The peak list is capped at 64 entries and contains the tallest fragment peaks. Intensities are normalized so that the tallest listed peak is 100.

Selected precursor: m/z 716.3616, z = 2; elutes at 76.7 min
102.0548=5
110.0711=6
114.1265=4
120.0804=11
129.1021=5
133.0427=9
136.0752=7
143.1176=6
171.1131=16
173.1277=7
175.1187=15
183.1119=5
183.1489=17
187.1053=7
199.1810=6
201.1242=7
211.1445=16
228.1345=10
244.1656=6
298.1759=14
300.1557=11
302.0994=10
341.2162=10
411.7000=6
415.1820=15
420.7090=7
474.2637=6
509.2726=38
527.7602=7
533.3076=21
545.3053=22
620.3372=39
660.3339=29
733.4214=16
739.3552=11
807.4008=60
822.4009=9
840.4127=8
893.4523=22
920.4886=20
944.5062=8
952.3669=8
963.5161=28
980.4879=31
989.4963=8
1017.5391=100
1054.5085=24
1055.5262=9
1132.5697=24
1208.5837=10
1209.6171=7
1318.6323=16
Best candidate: LGEDPLFDAEAVR
How sure: very strong, 99%
Formula: C63H98N16O22
Precursor error: +3.1 ppm
Bonds covered: 10 of 12
Protein match: Lipase (TGME49_262400, S8F4M1)
Location: 517-529
Protein's organism: Toxoplasma gondii
Measured neutral mass: 1430.709 Da
Peak annotations: 102.0548 Imm-E; 120.0804 Imm-F; 143.1176 a2; 171.1131 b2; 175.1187 y1; 183.1489 int(PL-CO); 211.1445 int(PL); 300.1557 b3; 302.0994 int(GED); 415.1820 b4; 474.2637 y4; 509.2726 y9++; 545.3053 y5; 660.3339 y6; 807.4008 y7; 920.4886 y8; 1017.5391 y9; 1132.5697 y10; 1318.6323 y12

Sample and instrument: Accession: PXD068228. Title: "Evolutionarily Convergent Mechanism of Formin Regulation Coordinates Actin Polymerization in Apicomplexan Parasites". The sample analysed here came from Toxoplasma gondii ME49. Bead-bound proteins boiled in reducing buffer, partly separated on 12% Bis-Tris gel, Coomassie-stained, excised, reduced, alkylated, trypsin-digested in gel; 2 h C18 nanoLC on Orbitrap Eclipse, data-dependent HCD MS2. Protease used: trypsin. Acquired on Orbitrap Eclipse.